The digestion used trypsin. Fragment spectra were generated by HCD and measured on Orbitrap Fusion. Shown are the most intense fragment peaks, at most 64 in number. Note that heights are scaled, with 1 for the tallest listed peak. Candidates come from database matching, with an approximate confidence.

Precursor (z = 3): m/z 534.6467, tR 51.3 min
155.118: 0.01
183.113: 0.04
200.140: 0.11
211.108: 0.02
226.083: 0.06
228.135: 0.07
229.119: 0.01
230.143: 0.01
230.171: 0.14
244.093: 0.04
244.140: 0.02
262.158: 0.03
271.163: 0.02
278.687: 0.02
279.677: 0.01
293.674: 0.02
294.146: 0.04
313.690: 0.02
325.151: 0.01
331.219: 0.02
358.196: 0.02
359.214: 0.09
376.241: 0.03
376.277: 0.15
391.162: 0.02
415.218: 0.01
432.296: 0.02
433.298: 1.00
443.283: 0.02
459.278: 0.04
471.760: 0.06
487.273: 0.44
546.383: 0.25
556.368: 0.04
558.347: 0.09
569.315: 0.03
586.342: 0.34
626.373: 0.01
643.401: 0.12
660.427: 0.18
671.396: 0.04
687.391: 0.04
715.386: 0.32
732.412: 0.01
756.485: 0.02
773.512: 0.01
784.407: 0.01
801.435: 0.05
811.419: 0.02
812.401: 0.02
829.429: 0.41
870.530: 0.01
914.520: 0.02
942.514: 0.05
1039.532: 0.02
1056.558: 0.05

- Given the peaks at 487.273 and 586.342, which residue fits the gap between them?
  The peaks are 99.069 apart, matching valine (V) with residue mass 99.068.

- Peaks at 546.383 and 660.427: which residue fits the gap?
  Observed 114.044, residue mass 114.043, matched to asparagine (N).

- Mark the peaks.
  376.277 (y1 +K(tmt)) | 433.298 (y2 +G) | 546.383 (y3 +I) | 660.427 (y4 +N) | 773.512 (y5 +L) | 359.214 (b1 +(tmt)-E) | 487.273 (b2 +Q) | 586.342 (b3 +V) | 715.386 (b4 +E) | 829.429 (b5 +N) | 942.514 (b6 +L) | 1056.558 (b7 +N) | 643.401 (y4-NH3) | 756.485 (y5-NH3) | 870.530 (y6-NH3) | 569.315 (b3-NH3) | 811.419 (b5-H2O) | 812.401 (b5-NH3) | 1039.532 (b7-NH3) | 331.219 (a1) | 459.278 (a2) | 558.347 (a3) | 687.391 (a4) | 801.435 (a5) | 914.520 (a6) | 200.140 (int QV-CO) | 211.108 (int VE-H2O) | 226.083 (int EN-H2O) | 228.135 (int QV) | 229.119 (int VE) | 244.093 (int EN) | 230.171 (intact tag)

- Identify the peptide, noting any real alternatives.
  (tmt)-EQVENLNIGK(tmt) (prob. 0.99)

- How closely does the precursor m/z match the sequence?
  That is an error of -0.5 ppm, since the calculated m/z is 534.6469.

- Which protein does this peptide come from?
  Thioredoxin domain-containing protein 5 homolog (prtp, Q9VYV3), residues 158 to 167.

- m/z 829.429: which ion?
  The ion observed at m/z 829.429 is b5. It represents the first 5 residues (EQVEN), charge 1+.

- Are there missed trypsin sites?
  There are none.